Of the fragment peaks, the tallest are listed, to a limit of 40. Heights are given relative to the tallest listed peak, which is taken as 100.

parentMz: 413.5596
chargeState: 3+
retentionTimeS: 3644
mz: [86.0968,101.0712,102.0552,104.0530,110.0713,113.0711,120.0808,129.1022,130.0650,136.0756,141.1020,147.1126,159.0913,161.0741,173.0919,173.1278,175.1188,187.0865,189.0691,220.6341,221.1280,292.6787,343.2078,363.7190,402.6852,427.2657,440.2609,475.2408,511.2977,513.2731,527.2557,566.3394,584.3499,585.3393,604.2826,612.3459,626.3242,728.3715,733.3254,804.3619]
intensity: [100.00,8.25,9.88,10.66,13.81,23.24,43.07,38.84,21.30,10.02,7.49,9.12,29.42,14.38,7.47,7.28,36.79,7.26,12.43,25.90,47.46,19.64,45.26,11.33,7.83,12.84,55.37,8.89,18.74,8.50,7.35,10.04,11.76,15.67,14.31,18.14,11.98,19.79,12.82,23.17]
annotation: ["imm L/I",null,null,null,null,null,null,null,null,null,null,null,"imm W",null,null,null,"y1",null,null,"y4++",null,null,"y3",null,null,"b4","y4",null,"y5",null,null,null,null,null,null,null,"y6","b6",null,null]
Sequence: KANLWDAPPAR (almost certain, 99%)
Modifications: none; Cleavages seen: 6 of 10; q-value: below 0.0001; Taxon: Homo sapiens; Precursor neutral mass: 1237.657 Da; Residues whose order the peaks leave open: K1-L4, P9-A10
Likely also present: TFGMAEEYHR (3+, m/z 414.18): y3 475.24, y4 604.28, y5 733.33, y6 804.36

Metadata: Species listed for the study: Homo sapiens and Mus musculus. Proteins were proteolysed with trypsin. What were the spectra measured on? Q Exactive.